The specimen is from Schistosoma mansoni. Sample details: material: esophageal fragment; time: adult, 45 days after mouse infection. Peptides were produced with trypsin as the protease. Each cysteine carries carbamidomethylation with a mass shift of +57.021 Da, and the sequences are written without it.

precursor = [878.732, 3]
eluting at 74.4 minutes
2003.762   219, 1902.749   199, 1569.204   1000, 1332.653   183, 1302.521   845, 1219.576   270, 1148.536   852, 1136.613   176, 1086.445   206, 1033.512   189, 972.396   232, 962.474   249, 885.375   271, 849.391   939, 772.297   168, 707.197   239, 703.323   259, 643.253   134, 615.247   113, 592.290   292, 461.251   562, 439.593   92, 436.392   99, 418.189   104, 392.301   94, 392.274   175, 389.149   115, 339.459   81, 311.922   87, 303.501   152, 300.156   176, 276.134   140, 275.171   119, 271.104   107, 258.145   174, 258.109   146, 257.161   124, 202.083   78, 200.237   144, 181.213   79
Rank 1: FQDDHELSNSELADAIEQMWQK 99%
Modified residues: none | Calculated monoisotopic mass: 2633.1704 Da | Intensity explained: 69% | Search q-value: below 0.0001 | Neutral mass: 2633.174 Da | Residues the ladder does not order: F1-Q2, D3-H5, S10-E11, E17-Q18, Q21-K22
Annotation: 202.083 = internal-SN | 257.161 = y2-H2O | 258.109 = internal-EQ | 258.145 = y2-NH3 | 275.171 = y2 | 276.134 = b2 | 300.156 = internal-LAD | 389.149 = internal-EQM | 461.251 = y3 | 592.290 = y4 | 615.247 = a5 | 643.253 = b5 | 703.323 = y5-NH3 | 772.297 = b6 | 849.391 = y6 | 885.375 = b7 | 962.474 = y7 | 972.396 = b8 | 1033.512 = y8 | 1086.445 = b9 | 1148.536 = y9 | 1219.576 = y10 | 1302.521 = b11 | 1332.653 = y11